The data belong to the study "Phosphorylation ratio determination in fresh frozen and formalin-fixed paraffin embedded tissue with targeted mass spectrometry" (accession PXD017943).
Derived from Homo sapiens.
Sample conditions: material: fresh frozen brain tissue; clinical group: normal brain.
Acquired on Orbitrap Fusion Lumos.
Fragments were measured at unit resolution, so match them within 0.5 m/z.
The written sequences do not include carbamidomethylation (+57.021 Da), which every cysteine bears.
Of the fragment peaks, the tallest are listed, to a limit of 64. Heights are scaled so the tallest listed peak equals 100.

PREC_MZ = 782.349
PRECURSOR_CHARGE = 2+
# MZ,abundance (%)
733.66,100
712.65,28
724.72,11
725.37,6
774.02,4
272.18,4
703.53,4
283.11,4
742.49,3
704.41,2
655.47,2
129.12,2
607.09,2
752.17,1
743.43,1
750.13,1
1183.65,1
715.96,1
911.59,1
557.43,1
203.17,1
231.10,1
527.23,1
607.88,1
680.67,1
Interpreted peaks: nothing assigned
Candidate peptides: no reliable match
Observed mass: 1562.683 Da